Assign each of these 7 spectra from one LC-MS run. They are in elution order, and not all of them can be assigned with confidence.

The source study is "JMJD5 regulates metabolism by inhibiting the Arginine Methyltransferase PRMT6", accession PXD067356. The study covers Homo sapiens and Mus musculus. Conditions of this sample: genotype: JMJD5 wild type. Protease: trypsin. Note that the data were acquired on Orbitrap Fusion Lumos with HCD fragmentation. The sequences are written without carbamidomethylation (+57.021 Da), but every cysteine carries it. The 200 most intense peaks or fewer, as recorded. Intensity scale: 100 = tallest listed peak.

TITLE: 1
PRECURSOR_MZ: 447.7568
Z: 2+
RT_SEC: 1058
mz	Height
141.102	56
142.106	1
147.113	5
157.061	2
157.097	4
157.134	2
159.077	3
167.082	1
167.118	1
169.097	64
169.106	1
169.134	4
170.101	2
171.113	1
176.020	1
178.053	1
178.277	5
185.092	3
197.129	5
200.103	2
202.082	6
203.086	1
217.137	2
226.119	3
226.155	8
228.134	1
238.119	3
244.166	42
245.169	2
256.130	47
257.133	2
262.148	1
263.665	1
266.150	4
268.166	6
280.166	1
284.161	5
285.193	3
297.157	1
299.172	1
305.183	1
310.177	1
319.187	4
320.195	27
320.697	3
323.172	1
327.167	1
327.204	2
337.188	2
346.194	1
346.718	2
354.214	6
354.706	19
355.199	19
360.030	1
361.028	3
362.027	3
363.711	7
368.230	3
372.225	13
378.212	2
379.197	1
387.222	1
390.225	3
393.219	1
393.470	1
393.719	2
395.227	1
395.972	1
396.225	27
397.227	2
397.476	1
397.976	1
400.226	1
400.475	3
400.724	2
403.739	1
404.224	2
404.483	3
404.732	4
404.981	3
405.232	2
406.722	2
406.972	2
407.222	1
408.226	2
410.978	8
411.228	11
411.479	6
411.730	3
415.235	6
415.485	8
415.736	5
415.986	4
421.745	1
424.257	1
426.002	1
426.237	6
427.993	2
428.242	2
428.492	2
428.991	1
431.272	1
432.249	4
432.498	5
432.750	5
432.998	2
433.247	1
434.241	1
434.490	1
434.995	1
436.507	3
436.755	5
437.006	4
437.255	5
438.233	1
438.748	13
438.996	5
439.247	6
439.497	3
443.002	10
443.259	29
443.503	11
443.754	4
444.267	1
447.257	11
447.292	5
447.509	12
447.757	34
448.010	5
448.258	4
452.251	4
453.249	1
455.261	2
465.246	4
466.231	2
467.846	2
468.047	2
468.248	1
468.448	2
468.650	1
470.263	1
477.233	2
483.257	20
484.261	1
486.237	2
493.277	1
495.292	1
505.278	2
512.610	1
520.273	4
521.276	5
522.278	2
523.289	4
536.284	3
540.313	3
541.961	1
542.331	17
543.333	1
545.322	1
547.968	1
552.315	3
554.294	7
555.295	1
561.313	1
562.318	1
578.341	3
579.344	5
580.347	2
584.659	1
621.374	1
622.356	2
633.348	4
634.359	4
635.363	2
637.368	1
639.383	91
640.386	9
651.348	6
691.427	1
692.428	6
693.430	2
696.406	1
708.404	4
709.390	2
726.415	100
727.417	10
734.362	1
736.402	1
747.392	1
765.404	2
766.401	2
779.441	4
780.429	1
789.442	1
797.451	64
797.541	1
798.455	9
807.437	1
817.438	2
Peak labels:
  147.113 y1 +K
  244.166 y2 +P
  372.225 y3 +Q
  443.259 y4 +A
  542.331 y5 +V
  639.383 y6 +P
  320.195 y6^2+
  726.415 y7 +S
  363.711 y7^2+
  797.451 y8 +A
  169.097 b2 +PA
  256.130 b3 +S
  452.251 b5 +PV
  523.289 b6 +A
  651.348 b7 +Q
  226.155 y2-H2O
  354.214 y3-H2O
  355.199 y3-NH3
  426.237 y4-NH3
  622.356 y6-NH3
  708.404 y7-H2O
  709.390 y7-NH3
  354.706 y7-H2O^2+
  779.441 y8-H2O
  780.429 y8-NH3
  390.225 y8-H2O^2+
  238.119 b3-H2O
  434.241 b5-H2O
  505.278 b6-H2O
  141.102 a2
  228.134 a3
  424.257 a5
  495.292 a6
  438.748 precursor-H2O^2+
  447.757 precursor^2+
  157.097 internal SP-CO
  159.077 internal AS
  167.082 internal SP-H2O
  169.134 internal PV-CO
  171.113 internal VA
  185.092 internal SP
  197.129 internal PV
  200.103 internal AQ
  226.119 internal QP
  266.150 internal SPV-H2O
  268.166 internal PVA
  284.161 internal SPV
  297.157 internal AQP
  299.172 internal VAQ
  396.225 internal PVAQ
  493.277 internal PVAQP
  142.106 a2 M+1
  170.101 b2 M+1
  245.169 y2 M+1
  257.133 b3 M+1
  320.697 y6^2+ M+1
  397.227 internal PVAQ M+1
  439.247 precursor-H2O^2+ M+1
  444.267 y4 M+1
  448.258 precursor^2+ M+1
  543.333 y5 M+1
  640.386 y6 M+1
  727.417 y7 M+1
  798.455 y8 M+1
Candidates, best first:
1. PASPVAQPK [confident]

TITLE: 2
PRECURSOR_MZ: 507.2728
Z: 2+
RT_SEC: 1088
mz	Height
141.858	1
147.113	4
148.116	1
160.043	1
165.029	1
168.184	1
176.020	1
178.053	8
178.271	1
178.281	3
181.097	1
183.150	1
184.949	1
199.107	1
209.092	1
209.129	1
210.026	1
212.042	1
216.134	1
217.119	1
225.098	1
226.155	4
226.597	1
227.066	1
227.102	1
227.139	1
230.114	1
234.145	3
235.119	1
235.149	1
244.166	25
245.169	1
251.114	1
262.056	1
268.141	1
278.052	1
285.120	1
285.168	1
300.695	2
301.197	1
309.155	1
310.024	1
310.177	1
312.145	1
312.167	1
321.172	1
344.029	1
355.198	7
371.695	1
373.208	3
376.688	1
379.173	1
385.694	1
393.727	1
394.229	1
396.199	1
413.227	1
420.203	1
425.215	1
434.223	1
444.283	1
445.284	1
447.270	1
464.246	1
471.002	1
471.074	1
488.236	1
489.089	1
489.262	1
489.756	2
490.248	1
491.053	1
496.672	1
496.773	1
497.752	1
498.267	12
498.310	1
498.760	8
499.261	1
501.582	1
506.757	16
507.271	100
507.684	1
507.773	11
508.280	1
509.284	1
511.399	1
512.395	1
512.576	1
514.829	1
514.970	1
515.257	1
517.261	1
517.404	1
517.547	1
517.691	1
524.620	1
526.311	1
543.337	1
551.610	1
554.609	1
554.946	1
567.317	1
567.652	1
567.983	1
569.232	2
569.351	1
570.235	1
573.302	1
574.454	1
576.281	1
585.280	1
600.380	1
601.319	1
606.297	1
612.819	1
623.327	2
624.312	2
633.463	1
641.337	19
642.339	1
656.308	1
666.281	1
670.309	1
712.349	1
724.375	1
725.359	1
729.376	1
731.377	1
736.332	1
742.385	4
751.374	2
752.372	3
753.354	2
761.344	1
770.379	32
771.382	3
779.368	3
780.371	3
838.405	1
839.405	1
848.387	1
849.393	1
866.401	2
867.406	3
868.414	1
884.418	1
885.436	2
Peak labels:
  147.113 y1 +K
  244.166 y2 +P
  373.208 y3 +E
  488.236 y4 +D
  601.319 y5 +L
  729.376 y6 +Q
  285.168 b2 +QR
  413.227 b3 +Q
  526.311 b4 +L
  641.337 b5 +D
  321.172 b5^2+
  770.379 b6 +E
  385.694 b6^2+
  434.223 b7^2+ +P
  226.155 y2-H2O
  227.139 y2-NH3
  355.198 y3-H2O
  712.349 y6-NH3
  268.141 b2-NH3
  396.199 b3-NH3
  623.327 b5-H2O
  624.312 b5-NH3
  312.167 b5-H2O^2+
  752.372 b6-H2O
  753.354 b6-NH3
  376.688 b6-H2O^2+
  425.215 b7-H2O^2+
  742.385 a6
  498.267 precursor-H2O^2+
  498.760 precursor-NH3^2+
  507.271 precursor^2+
  199.107 internal EP-CO
  209.092 internal EP-H2O
  227.102 internal EP
  148.116 y1 M+1
  245.169 y2 M+1
  499.261 precursor-NH3^2+ M+1
  507.773 precursor^2+ M+1
  642.339 b5 M+1
  771.382 b6 M+1
Candidates, best first:
1. QRQLDEPK [confident]

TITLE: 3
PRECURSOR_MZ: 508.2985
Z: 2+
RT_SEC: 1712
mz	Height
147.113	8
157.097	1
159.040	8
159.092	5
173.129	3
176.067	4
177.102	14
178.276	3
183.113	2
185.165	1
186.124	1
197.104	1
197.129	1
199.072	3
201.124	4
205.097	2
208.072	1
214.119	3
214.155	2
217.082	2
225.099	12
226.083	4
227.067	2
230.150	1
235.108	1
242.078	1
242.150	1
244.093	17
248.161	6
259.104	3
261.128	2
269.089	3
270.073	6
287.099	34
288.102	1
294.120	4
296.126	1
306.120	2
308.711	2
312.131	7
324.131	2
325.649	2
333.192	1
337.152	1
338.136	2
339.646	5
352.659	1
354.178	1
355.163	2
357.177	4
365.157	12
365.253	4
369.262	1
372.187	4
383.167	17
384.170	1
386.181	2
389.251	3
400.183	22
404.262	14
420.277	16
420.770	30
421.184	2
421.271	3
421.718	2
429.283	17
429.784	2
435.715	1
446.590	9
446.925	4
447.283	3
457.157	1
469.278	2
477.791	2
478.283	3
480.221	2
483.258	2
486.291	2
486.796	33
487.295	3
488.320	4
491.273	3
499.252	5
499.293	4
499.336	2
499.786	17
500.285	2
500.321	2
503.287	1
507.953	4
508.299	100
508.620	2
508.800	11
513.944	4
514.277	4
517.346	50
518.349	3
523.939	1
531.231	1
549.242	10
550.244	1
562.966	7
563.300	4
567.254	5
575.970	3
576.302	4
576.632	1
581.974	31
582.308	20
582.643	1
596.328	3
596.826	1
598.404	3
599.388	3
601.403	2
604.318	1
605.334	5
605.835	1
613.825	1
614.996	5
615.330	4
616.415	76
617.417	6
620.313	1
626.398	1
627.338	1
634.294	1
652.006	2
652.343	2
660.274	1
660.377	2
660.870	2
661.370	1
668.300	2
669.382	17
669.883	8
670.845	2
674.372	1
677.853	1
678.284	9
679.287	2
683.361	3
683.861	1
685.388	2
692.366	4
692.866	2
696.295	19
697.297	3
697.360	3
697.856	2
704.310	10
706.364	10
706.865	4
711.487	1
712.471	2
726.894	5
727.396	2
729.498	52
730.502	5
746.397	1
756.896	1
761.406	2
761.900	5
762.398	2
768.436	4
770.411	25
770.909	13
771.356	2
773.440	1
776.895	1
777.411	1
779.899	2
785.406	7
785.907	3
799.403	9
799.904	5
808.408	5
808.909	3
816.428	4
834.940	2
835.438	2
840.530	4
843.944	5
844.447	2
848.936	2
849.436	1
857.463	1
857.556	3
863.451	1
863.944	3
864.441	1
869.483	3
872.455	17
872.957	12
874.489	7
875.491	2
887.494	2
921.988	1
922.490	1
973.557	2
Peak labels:
  147.113 y1 +K
  248.161 y2 +T
  404.262 y3 +R
  517.346 y4 +L
  616.415 y5 +V
  308.711 y5^2+
  729.498 y6 +L
  365.253 y6^2+
  857.556 y7 +Q
  429.283 y7^2+
  159.040 b1 +(carb)-D
  287.099 b2 +Q
  400.183 b3 +L
  499.252 b4 +V
  768.436 b6 +LR
  869.483 b7 +T
  230.150 y2-H2O
  499.336 y4-H2O
  500.321 y4-NH3
  598.404 y5-H2O
  599.388 y5-NH3
  711.487 y6-H2O
  712.471 y6-NH3
  840.530 y7-NH3
  420.277 y7-H2O^2+
  420.770 y7-NH3^2+
  269.089 b2-H2O
  270.073 b2-NH3
  259.104 a2
  372.187 a3
  499.293 precursor-H2O^2+
  499.786 precursor-NH3^2+
  508.299 precursor^2+
  214.155 internal QL-CO
  242.150 internal QL
  369.262 internal VLR
  288.102 b2 M+1
  421.271 y7-NH3^2+ M+1
  429.784 y7^2+ M+1
  500.285 precursor-NH3^2+ M+1
  508.800 precursor^2+ M+1
  518.349 y4 M+1
  617.417 y5 M+1
  730.502 y6 M+1
Candidates, best first:
1. (carb)-DQLVLRTK [fairly confident]

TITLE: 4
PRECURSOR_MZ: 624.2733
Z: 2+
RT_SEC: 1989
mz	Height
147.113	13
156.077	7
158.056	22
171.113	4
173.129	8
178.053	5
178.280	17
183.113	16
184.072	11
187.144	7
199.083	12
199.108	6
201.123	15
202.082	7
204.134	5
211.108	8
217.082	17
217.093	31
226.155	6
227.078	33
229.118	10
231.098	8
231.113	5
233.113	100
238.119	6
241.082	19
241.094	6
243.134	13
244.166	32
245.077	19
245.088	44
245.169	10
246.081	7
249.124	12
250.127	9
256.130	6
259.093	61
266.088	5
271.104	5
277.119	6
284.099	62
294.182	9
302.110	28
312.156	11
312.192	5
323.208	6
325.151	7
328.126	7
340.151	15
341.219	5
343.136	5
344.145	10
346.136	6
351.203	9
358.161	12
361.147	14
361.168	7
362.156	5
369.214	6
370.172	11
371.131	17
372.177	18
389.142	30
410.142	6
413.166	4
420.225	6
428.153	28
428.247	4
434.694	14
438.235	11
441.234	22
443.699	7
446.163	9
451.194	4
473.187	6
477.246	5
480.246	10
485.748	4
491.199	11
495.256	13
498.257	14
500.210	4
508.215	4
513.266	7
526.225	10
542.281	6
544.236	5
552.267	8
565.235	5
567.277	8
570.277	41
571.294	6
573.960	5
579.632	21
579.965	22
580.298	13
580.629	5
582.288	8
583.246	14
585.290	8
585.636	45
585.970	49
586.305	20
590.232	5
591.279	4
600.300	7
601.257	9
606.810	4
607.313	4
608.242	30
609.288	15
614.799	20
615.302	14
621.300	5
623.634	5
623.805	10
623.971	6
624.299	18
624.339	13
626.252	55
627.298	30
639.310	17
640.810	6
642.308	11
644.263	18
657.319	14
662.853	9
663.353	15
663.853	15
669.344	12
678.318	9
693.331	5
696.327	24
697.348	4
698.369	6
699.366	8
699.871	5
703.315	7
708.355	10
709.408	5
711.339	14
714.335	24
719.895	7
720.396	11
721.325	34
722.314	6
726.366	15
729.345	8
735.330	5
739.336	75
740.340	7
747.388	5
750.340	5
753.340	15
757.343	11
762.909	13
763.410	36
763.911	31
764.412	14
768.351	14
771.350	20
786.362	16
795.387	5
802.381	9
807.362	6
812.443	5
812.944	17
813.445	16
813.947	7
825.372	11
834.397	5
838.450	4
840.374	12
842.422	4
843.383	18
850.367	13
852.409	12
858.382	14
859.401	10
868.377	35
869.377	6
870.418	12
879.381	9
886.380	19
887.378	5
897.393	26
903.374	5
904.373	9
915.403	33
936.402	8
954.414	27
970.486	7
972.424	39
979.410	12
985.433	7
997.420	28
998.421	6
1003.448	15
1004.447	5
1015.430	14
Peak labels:
  233.113 y2 +VD
  362.156 y3 +E
  491.199 y4 +E
  802.381 y7 +PTI
  859.401 y8 +G
  158.056 b2 +(carb)-GG
  245.088 b3 +S
  302.110 b4 +G
  389.142 b5 +S
  446.163 b6 +G
  644.263 b8 +PT
  757.343 b9 +I
  1015.430 b11 +EE
  344.145 y3-H2O
  473.187 y4-H2O
  227.078 b3-H2O
  284.099 b4-H2O
  371.131 b5-H2O
  428.153 b6-H2O
  626.252 b8-H2O
  739.336 b9-H2O
  868.377 b10-H2O
  997.420 b11-H2O
  217.093 a3
  361.147 a5
  184.072 internal GSG-H2O
  202.082 internal GSG
  238.119 internal GPT-H2O
  256.130 internal GPT
  294.182 internal PTI-H2O
  312.192 internal PTI
  340.151 internal EEV-H2O
  358.161 internal EEV
  369.214 internal GPTI
  372.177 internal IEE
  441.234 internal PTIE
  570.277 internal PTIEE
  669.344 internal PTIEEV
  740.340 b9-H2O M+1
  869.377 b10-H2O M+1
  998.421 b11-H2O M+1
Candidates, best first:
1. (carb)-GGSGSGPTIEEVD [leaning]

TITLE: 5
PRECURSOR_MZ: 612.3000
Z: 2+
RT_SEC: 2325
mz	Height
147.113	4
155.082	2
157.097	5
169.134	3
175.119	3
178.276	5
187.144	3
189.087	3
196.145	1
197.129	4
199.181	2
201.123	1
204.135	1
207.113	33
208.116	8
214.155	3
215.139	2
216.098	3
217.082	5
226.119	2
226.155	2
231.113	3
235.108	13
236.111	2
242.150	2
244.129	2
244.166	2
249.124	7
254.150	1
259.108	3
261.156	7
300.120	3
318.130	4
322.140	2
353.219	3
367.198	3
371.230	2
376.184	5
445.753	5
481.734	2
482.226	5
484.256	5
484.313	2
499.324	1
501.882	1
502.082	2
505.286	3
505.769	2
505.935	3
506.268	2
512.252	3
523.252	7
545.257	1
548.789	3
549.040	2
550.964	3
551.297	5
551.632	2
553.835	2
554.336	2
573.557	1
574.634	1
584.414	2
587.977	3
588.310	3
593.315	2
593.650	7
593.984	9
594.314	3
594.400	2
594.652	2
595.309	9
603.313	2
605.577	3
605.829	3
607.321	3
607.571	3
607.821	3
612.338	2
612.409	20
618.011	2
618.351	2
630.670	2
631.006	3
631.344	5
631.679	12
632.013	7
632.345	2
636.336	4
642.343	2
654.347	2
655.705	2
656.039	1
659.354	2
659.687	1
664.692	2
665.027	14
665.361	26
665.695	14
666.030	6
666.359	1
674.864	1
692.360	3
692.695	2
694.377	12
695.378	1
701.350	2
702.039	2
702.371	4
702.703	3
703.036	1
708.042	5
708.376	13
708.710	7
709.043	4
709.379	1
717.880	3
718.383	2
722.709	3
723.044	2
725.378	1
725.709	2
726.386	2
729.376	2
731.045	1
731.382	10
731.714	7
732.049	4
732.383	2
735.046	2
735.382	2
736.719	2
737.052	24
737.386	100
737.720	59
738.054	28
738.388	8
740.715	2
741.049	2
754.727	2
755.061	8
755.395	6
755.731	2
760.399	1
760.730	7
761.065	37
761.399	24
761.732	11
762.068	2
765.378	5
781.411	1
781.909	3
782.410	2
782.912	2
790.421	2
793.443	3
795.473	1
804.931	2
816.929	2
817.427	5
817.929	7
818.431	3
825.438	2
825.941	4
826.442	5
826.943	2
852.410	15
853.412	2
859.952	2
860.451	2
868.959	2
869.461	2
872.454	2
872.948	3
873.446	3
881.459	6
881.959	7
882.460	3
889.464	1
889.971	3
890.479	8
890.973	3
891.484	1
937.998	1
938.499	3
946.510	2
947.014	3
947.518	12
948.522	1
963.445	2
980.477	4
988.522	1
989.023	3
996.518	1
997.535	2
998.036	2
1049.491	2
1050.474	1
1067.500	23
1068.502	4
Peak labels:
  147.113 y1 +K
  261.156 y2 +N
  376.184 y3 +D
  523.252 y4 +F
  636.336 y5 +L
  765.378 y6 +E
  852.410 y7 +S
  980.477 y8 +Q
  1067.500 y9 +S
  157.097 b1 +(carb)-I
  244.129 b2 +S
  701.350 b6
  963.445 b8 +FD
  481.734 y8-H2O^2+
  482.226 y8-NH3^2+
  1049.491 y9-H2O
  1050.474 y9-NH3
  226.119 b2-H2O
  853.412 y7 M+1
  1068.502 y9 M+1
Candidates, best first:
1. (carb)-ISQSELFDNK [tentative]

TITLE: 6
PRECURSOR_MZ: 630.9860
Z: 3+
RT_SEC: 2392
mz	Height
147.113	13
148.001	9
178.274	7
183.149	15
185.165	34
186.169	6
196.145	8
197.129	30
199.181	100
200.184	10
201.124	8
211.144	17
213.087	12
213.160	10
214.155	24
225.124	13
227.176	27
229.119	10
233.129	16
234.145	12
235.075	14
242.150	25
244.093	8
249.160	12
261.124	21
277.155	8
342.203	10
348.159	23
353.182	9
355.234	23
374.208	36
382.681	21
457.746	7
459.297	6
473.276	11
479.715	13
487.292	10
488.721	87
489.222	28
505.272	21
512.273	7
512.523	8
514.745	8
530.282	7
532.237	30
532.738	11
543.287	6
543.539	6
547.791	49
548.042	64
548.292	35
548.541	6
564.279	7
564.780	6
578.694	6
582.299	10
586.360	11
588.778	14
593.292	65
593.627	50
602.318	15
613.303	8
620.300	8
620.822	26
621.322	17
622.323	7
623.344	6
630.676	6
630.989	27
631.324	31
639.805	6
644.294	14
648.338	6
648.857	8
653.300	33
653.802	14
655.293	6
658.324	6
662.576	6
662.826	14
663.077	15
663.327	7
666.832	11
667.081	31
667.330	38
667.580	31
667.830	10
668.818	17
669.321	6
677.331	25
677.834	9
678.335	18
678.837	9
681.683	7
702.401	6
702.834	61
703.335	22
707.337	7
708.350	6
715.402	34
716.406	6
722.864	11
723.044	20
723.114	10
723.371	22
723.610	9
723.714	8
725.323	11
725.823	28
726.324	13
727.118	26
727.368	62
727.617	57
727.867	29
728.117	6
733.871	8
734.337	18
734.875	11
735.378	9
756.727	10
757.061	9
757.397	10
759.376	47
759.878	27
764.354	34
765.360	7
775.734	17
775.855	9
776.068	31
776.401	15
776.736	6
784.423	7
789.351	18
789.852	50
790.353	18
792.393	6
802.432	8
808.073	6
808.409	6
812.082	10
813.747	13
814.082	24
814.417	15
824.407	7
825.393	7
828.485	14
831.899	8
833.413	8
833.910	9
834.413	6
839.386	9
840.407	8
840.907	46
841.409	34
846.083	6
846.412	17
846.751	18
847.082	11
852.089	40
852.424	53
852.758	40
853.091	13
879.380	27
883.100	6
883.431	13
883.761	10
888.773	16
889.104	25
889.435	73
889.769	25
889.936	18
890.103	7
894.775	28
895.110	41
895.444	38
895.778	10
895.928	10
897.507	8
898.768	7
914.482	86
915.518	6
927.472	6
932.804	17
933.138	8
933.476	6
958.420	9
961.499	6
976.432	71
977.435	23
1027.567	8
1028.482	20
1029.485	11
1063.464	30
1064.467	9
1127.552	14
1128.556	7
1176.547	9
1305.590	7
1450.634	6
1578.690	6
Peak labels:
  147.113 y1 +K
  505.272 y4 +SRD
  620.300 y5 +D
  707.337 y6 +S
  764.354 y7 +G
  382.681 y7^2+
  879.380 y8 +D
  976.432 y9 +P
  488.721 y9^2+
  1063.464 y10 +S
  532.237 y10^2+
  1176.547 y11 +L
  588.778 y11^2+
  1305.590 y12 +E
  653.300 y12^2+
  702.834 y13^2+ +V
  759.376 y14^2+ +L
  840.907 y15^2+ +Y
  889.435 y16^2+ +P
  593.292 y16^3+
  211.144 b2 +LP
  374.208 b3 +Y
  487.292 b4 +L
  586.360 b5 +V
  715.402 b6 +E
  828.485 b7 +L
  915.518 b8 +S
  958.420 y9-H2O
  479.715 y9-H2O^2+
  644.294 y12-H2O^2+
  831.899 y15-H2O^2+
  897.507 b8-H2O
  183.149 a2
  459.297 a4
  630.989 precursor^3+
  342.203 internal LVE
  473.276 internal PYLV
  602.318 internal PYLVE
  489.222 y9^2+ M+1
  532.738 y10^2+ M+1
  593.627 y16^3+ M+1
  631.324 precursor^3+ M+1
  653.802 y12^2+ M+1
  703.335 y13^2+ M+1
  716.406 b6 M+1
  759.878 y14^2+ M+1
  765.360 y7 M+1
  841.409 y15^2+ M+1
  889.936 y16^2+ M+1
  977.435 y9 M+1
  1064.467 y10 M+1
Candidates, best first:
1. LPYLVELSPDGSDSRDK [confident]

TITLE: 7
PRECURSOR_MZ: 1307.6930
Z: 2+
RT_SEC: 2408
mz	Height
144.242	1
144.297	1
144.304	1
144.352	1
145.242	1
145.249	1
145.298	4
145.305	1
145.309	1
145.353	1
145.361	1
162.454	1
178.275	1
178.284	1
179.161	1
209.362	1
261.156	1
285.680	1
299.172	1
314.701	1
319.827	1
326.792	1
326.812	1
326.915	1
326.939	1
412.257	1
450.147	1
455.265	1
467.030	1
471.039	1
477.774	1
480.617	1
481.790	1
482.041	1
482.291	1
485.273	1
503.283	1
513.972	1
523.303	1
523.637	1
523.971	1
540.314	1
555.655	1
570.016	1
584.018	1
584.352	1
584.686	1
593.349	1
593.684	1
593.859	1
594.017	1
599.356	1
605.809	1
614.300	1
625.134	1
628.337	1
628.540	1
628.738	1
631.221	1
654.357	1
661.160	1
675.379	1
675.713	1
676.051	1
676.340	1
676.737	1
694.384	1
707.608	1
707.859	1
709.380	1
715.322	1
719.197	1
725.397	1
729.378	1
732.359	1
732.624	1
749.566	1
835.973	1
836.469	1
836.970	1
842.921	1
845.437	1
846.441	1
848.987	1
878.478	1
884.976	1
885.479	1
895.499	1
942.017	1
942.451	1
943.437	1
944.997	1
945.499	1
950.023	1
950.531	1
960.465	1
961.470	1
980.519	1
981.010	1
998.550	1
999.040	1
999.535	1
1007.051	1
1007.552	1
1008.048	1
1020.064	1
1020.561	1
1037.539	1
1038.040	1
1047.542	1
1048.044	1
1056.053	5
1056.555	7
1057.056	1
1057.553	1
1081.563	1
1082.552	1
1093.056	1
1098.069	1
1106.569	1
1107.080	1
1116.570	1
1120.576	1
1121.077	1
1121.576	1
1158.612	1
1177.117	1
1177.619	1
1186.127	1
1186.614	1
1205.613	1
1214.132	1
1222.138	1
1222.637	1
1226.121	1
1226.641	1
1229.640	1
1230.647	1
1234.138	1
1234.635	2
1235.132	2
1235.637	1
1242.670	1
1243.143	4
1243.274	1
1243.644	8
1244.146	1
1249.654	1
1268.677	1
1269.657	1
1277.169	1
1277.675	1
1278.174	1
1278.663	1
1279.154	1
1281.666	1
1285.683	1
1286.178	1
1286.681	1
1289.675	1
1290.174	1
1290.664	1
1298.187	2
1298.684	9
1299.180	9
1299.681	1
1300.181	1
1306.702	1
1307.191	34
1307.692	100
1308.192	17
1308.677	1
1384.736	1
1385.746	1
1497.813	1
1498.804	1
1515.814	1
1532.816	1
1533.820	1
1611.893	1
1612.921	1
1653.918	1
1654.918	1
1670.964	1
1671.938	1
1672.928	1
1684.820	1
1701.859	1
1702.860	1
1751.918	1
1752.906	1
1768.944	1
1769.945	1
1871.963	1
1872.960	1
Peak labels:
  261.156 y2 +NK
  503.283 y4 +EI
  732.359 y6 +ND
  845.437 y7 +L
  960.465 y8 +D
  1116.570 y9 +R
  1229.640 y10 +I
  1532.816 y12 +FR
  944.997 y16^2+
  980.519 y17^2+ +A
  1037.539 y18^2+ +N
  1222.138 y21^2+ +QIQ
  299.172 b3 +VAQ
  412.257 b4 +I
  540.314 b5 +Q
  654.357 b6 +N
  725.397 b7 +A
  895.499 b9 +GL
  1081.563 b11 +GE
  1384.736 b13 +FR
  1497.813 b14 +I
  1653.918 b15 +R
  1768.944 b16 +D
  884.976 b16^2+
  1056.053 b19^2+ +LND
  1120.576 b20^2+ +E
  1177.117 b21^2+ +I
  1234.138 b22^2+ +N
  485.273 y4-H2O
  715.322 y6-NH3
  942.451 y8-H2O
  943.437 y8-NH3
  1701.859 y14-NH3
  1871.963 y16-NH3
  1093.056 y19-NH3^2+
  878.478 b9-NH3
  1751.918 b16-NH3
  1047.542 b19-NH3^2+
  1298.187 precursor-H2O^2+
  1298.684 precursor-NH3^2+
  1307.191 precursor^2+
  846.441 y7 M+1
  885.479 b16^2+ M+1
  945.499 y16^2+ M+1
  961.470 y8 M+1
  1038.040 y18^2+ M+1
  1048.044 b19-NH3^2+ M+1
  1056.555 b19^2+ M+1
  1057.056 b19^2+ M+2
  1057.553 b19^2+ M+3
  1121.077 b20^2+ M+1
  1121.576 b20^2+ M+2
  1177.619 b21^2+ M+1
  1222.637 y21^2+ M+1
  1230.647 y10 M+1
  1234.635 b22^2+ M+1
  1235.132 b22^2+ M+2
  1235.637 b22^2+ M+3
  1299.180 precursor-NH3^2+ M+1
  1299.681 precursor-NH3^2+ M+2
  1300.181 precursor-NH3^2+ M+3
  1307.692 precursor^2+ M+1
  1308.192 precursor^2+ M+2
  1385.746 b13 M+1
  1533.820 y12 M+1
  1654.918 b15 M+1
  1702.860 y14-NH3 M+1
  1769.945 b16 M+1
  1872.960 y16-NH3 M+1
Candidates, best first:
1. VAQIQNAGLGEFRIRDLNDEINK via the M+1 peak [confident]